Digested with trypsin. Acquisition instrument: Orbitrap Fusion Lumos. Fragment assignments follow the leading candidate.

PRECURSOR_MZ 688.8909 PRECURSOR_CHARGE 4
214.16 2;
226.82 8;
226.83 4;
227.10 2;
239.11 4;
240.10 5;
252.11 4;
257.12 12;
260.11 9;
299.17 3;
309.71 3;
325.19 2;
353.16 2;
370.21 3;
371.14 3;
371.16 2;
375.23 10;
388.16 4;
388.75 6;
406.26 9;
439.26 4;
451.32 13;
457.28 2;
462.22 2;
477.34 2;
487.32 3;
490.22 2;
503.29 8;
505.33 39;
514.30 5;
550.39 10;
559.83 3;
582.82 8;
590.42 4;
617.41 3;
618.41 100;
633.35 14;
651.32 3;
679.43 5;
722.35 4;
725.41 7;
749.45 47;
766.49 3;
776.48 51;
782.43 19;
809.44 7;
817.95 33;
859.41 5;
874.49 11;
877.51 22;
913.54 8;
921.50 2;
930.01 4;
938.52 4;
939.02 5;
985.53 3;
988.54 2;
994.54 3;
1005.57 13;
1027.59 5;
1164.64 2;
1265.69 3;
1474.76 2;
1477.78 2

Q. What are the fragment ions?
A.
PE internal 227.10
TH internal 239.11
HN internal 252.11
QQ internal 257.12
MQ internal 260.11
IAN internal 299.17
THN internal 353.16
QQI internal 370.21
MQQ internal 388.16
y4 2+ 388.75
b1 406.26
y1 451.32
y5 2+ 457.28
a2 477.34
b2-H2O 487.32
THNH internal 490.22
b2 505.33
y6 2+ 514.30
y2 550.39
y7 2+ 582.82
a3 590.42
b3 618.41
y8 2+ 633.35
y3 679.43
y10 2+ 725.41
b4 749.45
y4 776.48
y11 2+ 782.43
y12-NH3 2+ 809.44
y12 2+ 817.95
y13 2+ 874.49
b5 877.51
y5 913.54
y14-NH3 2+ 930.01
y14 2+ 938.52
y14 2+ isotope 939.02
b6-NH3 988.54
b6 1005.57
y6 1027.59
y7 1164.64
y8 1265.69

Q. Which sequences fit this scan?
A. [+304.2071]-TVLMQQIANAITHNHPEVK[+304.2071]
Estimated probability: 99%